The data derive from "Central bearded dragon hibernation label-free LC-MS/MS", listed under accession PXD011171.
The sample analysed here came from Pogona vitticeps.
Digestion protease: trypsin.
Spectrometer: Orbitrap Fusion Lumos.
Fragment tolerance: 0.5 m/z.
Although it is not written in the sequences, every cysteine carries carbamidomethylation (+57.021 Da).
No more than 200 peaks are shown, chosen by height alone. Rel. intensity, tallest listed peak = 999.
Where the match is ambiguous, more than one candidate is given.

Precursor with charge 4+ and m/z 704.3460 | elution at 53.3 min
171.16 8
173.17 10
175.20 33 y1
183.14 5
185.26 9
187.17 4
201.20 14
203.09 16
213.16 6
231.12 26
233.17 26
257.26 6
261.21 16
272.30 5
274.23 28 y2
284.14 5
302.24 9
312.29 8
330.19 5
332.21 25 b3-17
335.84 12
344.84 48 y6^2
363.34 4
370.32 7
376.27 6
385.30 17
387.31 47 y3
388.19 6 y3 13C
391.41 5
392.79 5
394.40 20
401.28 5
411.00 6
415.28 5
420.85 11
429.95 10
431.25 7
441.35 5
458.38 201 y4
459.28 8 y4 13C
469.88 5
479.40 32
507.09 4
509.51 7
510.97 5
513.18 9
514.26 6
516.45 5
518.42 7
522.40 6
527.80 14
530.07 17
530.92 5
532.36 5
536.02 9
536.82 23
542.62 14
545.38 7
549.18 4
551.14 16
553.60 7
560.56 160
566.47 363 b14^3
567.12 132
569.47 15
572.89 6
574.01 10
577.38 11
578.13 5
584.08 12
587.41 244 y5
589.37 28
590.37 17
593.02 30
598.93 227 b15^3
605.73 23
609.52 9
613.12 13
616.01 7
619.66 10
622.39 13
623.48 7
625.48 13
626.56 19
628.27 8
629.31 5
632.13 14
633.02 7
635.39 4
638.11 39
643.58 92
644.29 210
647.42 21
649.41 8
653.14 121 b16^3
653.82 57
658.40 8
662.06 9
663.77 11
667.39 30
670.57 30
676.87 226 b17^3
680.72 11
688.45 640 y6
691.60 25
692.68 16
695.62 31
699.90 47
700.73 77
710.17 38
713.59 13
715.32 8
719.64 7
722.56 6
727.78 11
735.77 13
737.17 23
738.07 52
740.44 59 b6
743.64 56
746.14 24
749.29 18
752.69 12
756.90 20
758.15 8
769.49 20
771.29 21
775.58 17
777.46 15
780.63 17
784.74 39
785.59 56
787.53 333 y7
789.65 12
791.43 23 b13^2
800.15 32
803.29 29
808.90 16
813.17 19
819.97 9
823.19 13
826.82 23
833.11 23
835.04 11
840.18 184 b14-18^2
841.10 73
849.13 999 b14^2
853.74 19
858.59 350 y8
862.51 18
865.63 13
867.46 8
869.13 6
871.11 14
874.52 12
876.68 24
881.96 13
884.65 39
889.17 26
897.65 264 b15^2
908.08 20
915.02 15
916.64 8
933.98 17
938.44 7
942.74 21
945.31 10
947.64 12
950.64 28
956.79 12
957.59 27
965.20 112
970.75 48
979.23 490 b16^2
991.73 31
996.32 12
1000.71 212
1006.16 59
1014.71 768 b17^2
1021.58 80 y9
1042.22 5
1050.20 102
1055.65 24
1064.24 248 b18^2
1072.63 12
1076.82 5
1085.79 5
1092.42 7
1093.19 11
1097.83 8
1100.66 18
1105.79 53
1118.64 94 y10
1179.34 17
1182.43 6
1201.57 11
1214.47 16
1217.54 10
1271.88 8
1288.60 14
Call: KGYFEDRRPSANCDPYAVTEALVR - 0.99
Precursor error: -0.2 ppm; Intensity explained: 62%; Bond coverage: 12 of 23; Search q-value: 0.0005; From protein: Glutamine synthetase (GLUL, A0A6J0TCX9); Precursor neutral mass: 2813.355 Da; Residues whose order the peaks leave open: K1-D6, R7-C13